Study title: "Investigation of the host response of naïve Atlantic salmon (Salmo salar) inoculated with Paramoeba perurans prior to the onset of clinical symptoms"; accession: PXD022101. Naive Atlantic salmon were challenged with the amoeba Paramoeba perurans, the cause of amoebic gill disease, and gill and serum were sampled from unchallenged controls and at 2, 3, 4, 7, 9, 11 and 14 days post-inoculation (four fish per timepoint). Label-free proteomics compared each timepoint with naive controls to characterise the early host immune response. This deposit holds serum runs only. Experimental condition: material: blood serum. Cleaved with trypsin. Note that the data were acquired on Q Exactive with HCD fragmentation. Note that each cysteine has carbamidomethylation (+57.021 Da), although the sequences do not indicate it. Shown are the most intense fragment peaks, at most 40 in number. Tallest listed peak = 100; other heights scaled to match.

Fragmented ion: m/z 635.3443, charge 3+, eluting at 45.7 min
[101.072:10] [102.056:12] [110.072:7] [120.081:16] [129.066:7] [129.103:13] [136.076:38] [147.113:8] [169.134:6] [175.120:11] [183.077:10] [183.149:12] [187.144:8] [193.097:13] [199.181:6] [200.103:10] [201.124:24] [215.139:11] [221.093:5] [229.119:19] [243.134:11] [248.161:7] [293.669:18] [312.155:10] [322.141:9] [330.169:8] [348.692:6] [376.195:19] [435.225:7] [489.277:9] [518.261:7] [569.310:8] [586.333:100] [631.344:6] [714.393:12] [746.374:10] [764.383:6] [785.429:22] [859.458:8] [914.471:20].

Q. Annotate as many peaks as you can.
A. y1 (175.120), y4 (376.195), y5 (489.277), y6 (586.333), y6 2+ (293.669), y7 (714.393), y8 (785.429), y9 (914.471), b2 (229.119), b3 (330.169), b7 (764.383), y6-NH3 (569.310), y7-H2O 2+ (348.692), b3-H2O (312.155), b7-H2O (746.374), b8-H2O (859.458), a2 (201.124), internal-TI-CO (187.144), internal-GY-CO (193.097), internal-AQ (200.103), internal-TI (215.139), internal-GY (221.093), internal-IE (243.134), internal-TGY (322.141), internal-ITGY (435.225), imm. Q (101.072), imm. E (102.056), imm. Y (136.076)

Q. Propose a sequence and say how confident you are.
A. VETITGYLIEAQPLGGSR, probability 99%

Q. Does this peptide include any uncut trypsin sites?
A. Count: 0.